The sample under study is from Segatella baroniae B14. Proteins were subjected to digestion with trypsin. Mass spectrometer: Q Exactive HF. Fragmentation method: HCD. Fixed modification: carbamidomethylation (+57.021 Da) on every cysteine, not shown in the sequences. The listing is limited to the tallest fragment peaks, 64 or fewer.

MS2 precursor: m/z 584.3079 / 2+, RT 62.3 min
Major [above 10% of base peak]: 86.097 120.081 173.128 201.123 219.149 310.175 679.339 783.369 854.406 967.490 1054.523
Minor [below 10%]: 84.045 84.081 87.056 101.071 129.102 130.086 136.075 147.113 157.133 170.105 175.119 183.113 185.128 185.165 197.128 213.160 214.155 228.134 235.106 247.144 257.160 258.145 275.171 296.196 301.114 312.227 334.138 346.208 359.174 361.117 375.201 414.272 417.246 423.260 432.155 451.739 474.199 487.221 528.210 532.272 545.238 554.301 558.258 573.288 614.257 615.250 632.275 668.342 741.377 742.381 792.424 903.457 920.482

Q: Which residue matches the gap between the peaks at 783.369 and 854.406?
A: The gap equals 71.037 and corresponds to alanine (A), which has a residue mass of 71.037.

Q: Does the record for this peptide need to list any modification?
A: No, none.

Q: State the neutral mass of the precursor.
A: Using (m/z − 1.00728) × 2, the mass is 1166.601 Da.

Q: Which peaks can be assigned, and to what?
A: {"imm. K-NH3": 84.081, "imm. L/I": 86.097, "imm. N": 87.056, "y1-H2O": 129.102, "y1-NH3": 130.086, "imm. Y": 136.075, "y1": 147.113, "internal LA-CO": 157.133, "a2": 173.128, "b2-H2O": 183.113, "internal LA": 185.128, "b2": 201.123, "b3-H2O": 296.196, "internal ADN": 301.114, "y2": 310.175, "internal NML": 359.174, "internal DNM": 361.117, "y3": 423.260, "internal ADNM": 432.155, "internal DNML": 474.199, "y4": 554.301, "y5": 668.342, "y6": 783.369, "y7": 854.406, "y8": 967.490, "y9": 1054.523}

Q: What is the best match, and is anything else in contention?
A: ISLADNMLYK (firm)

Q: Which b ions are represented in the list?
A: b2.